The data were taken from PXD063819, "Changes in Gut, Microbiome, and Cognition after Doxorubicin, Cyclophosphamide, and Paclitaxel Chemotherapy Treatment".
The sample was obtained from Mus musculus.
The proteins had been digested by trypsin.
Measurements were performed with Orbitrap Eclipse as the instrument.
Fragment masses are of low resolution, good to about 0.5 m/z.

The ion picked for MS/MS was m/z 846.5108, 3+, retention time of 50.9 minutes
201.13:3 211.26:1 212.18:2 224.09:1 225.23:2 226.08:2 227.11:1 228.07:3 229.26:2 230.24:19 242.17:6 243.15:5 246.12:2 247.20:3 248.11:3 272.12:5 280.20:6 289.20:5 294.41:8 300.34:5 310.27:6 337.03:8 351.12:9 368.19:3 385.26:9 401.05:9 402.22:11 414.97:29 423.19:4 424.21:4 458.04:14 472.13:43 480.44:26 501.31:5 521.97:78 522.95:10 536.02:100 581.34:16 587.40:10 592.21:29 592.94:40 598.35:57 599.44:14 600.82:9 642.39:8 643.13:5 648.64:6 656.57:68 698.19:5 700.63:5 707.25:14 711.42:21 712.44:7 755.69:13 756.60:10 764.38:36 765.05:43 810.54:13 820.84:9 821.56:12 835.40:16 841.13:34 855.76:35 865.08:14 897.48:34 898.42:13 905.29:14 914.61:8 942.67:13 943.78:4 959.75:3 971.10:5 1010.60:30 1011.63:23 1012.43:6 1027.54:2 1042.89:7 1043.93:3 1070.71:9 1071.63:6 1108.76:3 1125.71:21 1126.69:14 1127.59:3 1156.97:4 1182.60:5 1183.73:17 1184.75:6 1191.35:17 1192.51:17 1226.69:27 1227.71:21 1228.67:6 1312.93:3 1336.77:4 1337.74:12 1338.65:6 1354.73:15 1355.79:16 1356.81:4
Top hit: (tmt)-K(tmt)LQNQLQTDLSVIPVINR, probability 0.99
Elemental formula: C107[13C]8H199N29[15N]2O32; Monoisotopic mass: 2536.5107 Da; Bond coverage: 16 of 17; Organism: Mus musculus; Residues the ladder does not order: N17-R18
Identified fragments: y2 +NR = 289.20; y3 +I = 402.22; y4 +V = 501.31; y5 +P = 598.35; y6 +I = 711.42; y7 +V = 810.54; y8 +S = 897.48; y9 +L = 1010.60; y11 +TD = 1226.69; y12 +Q = 1354.73; y15++ +NQL = 855.76; b1 +(tmt)-K(tmt) = 587.40; b2 +L = 700.63; b3++ +Q = 414.97; b4 +N = 942.67; b4++ = 472.13; b5 +Q = 1070.71; b5++ = 536.02; b6 +L = 1183.73; b7++ +Q = 656.57; b8++ +T = 707.25; b9++ +D = 764.38; b10++ +L = 820.84; y2-NH3 = 272.12; y3-NH3 = 385.26; y5-NH3 = 581.34; y12-H2O = 1336.77; y12-NH3 = 1337.74; y5 M+1 = 599.44; y6 M+1 = 712.44; y8 M+1 = 898.42; b4 M+1 = 943.78; y9 M+1 = 1011.63; b5 M+1 = 1071.63; b6 M+1 = 1184.75; y11 M+1 = 1227.71; y12-NH3 M+1 = 1338.65